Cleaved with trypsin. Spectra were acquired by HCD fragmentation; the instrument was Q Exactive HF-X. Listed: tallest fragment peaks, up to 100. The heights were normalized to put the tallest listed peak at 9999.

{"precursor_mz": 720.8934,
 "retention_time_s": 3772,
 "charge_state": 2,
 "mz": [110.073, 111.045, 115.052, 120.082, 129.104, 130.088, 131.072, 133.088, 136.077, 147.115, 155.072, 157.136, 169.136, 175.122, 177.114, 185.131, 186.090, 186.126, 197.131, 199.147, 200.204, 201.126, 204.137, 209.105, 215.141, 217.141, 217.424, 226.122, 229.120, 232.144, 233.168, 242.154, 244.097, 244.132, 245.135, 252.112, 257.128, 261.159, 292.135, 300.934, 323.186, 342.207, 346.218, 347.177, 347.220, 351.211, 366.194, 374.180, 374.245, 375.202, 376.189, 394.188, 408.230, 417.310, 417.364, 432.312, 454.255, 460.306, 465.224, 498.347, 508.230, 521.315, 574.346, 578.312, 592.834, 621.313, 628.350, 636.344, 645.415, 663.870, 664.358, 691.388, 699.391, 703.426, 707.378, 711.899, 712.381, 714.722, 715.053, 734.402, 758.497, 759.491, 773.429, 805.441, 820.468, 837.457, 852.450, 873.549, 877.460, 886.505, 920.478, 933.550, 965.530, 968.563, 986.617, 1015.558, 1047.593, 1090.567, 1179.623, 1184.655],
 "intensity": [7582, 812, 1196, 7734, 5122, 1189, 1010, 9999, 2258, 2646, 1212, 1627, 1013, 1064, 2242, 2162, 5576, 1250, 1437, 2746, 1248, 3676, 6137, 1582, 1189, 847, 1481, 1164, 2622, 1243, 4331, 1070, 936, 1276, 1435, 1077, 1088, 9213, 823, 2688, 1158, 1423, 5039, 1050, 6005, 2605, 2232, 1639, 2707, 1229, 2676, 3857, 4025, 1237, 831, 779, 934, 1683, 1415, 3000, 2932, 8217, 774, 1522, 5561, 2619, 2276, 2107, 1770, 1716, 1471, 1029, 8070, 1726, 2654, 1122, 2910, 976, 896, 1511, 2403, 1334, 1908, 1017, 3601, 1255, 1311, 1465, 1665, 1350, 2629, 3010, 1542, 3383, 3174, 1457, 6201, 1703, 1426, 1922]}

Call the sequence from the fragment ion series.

In neutral form, the 2+ precursor at m/z 720.8934 has a mass of 1439.772 Da.

Take water plus a proton (19.018) as the start and read the y series from the C-terminus:
y1 147.115: +128.097 = K
y2 204.137: +57.022 = G
y3 351.211: +147.074 = F
y4 408.230: +57.019 = G
y5 521.315: +113.085 = L/I
y6 636.344: +115.029 = D
y7 707.378: +71.034 = A
y8 820.468: +113.090 = L/I
y9 933.550: +113.082 = L/I
y10 1047.593: +114.043 = N
y11 1184.655: +137.062 = H
The whole peptide (MH+) lies 256.12 above the last y ion, matching perhaps Q + Q

b series, read from the N-terminus, starting from a proton (1.007):
b(n) 115.052: +114.045 = perhaps N, or G + G
b(n) 186.090: +71.038 = A
b(n) 257.128: +71.038 = A
b(n) 394.188: +137.060 = H
b(n) 508.230: +114.042 = N
b(n) 621.313: +113.083 = L/I
b(n) 734.402: +113.089 = L/I
b(n) 805.441: +71.039 = A
b(n) 920.478: +115.037 = D
b(n) 1090.567: +170.089 = a gap, perhaps A + V, or G + L/I
Last b ion to MH+ minus water: 332.20 = a stretch of undetermined residues

What the steps support is [114.045 Da]AAHNLLADLGFGK; they leave the rest open. Read L as L or I.

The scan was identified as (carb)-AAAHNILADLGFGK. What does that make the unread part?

114.045: (carb)-A, 114.043 by calculation
Calculated mass 1439.752 Da; observed 1439.772 Da.

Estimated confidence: 85%
Identified fragments:
110.07  immonium H
115.05  b1
120.08  immonium F
129.10  y1-H2O
130.09  y1-NH3
147.12  y1
186.09  b2
186.13  y2-H2O
204.14  y2
257.13  b3
351.21  y3
366.19  a4
394.19  b4
408.23  y4
508.23  b5
521.32  y5
592.83  y11^2
621.31  b6
628.35  y12^2
636.34  y6
663.87  y13^2
707.38  y7
712.38  precursor-NH3^2
734.40  b7
805.44  b8
820.47  y8
920.48  b9
933.55  y9
1015.56  b10-H2O
1047.59  y10
1090.57  b11
1184.66  y11